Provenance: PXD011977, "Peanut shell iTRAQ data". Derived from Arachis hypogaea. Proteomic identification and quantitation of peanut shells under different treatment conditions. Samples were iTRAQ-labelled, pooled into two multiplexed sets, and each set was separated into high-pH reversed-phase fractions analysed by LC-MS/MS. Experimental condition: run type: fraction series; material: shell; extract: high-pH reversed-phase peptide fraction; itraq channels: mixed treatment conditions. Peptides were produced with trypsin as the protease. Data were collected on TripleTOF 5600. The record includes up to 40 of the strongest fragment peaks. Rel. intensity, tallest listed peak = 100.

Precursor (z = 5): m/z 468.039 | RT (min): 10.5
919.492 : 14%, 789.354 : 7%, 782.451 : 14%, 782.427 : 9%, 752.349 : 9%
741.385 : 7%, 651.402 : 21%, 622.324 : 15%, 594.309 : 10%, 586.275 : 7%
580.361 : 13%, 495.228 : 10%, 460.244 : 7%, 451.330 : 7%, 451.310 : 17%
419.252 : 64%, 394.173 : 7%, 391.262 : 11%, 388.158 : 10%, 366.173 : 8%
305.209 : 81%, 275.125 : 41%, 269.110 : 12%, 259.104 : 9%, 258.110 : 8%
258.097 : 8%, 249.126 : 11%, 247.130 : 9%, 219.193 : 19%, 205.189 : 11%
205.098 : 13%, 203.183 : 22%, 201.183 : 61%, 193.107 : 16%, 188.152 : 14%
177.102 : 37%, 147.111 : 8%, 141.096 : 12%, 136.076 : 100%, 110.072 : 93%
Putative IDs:
  [+304.2054]-NYGFEEVHHHMAEK[+304.2054] (probable)
Modified residues: an iTRAQ 8-plex tag on the N-terminus and an iTRAQ 8-plex tag on K14
Elemental formula: C90[13C]14H154N28[15N]2O29S
Calculated monoisotopic mass: 2335.1629 Da
Neutral mass: 2335.159 Da
Order not shown by the fragments: Y2-H9
Matched peaks: 136.076 = Imm-Y; 110.072 = Imm-H; 305.209 = cleaved tag; 419.252 = b1; 275.125 = internal HH; 177.102 = internal GF-CO; 651.402 = y3; 451.310 = y1; 622.324 = b3-NH3; 919.492 = y5; 205.098 = internal GF; 580.361 = y2; 269.110 = internal HM; 391.262 = a1; 247.130 = internal HH-CO; 782.427 = y4; 366.173 = internal EVH; 460.244 = y5++; 586.275 = b12+++